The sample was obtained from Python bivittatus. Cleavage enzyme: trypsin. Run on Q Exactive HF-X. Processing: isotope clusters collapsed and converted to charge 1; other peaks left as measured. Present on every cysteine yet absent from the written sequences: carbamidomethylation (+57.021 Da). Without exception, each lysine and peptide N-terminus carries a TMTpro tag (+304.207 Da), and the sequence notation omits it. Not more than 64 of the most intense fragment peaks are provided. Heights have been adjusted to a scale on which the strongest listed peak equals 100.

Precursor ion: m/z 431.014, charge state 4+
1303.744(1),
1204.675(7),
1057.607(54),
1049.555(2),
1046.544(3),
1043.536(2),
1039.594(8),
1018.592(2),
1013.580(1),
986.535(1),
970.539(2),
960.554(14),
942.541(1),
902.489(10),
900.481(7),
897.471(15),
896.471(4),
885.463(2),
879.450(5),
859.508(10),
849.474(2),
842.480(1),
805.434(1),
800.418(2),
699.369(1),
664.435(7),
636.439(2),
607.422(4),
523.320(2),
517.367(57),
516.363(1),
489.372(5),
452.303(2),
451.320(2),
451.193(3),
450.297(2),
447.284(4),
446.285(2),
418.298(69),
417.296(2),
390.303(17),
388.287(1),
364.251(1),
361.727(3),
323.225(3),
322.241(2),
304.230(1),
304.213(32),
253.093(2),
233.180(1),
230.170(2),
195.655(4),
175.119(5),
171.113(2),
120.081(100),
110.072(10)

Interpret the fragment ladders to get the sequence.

Neutral precursor mass: 1720.027 Da, from m/z 431.014 at charge 4+.

y ladder as read from the C-terminus, with water plus a proton (19.018) as the base:
y1 175.119: +156.101 = R
y2 607.422: +432.303 = K(+304.21)
y4 859.508: +252.086 = a gap (could be D + H, in either order)
y5 960.554: +101.046 = T
y6 1057.607: +97.053 = P
y7 1204.675: +147.068 = F
y8 1303.744: +99.069 = V
MH+ minus the last y ion: 417.29 = L/I with the terminal +304.21

Here is the b series, read from the N-terminus and starting from a proton (1.007):
b1 418.298: +417.291 = L/I with the terminal +304.21
b2 517.367: +99.069 = V
b3 664.435: +147.068 = F

These singly charged ions give only part of the sequence: LVFPT{252.086}KR. L is written for L/I.

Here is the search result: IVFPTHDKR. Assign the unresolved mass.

- HD: calculated 252.086, observed 252.086
The whole peptide comes to 1720.028 Da, against 1720.027 measured.

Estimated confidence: 99%
Explained peaks:
| m/z | ion |
|---|---|
| 110.072 | imm. H |
| 120.081 | imm. F |
| 175.119 | y1 |
| 253.093 | internal HD |
| 304.213 | y2^2+ |
| 361.727 | y3^2+ |
| 390.303 | a1 |
| 418.298 | b1 |
| 451.193 | internal PTHD |
| 489.372 | a2 |
| 517.367 | b2 |
| 607.422 | y2 |
| 636.439 | a3 |
| 664.435 | b3 |
| 842.480 | y4-NH3 |
| 859.508 | y4 |
| 942.541 | y5-H2O |
| 960.554 | y5 |
| 1039.594 | y6-H2O |
| 1057.607 | y6 |
| 1204.675 | y7 |
| 1303.744 | y8 |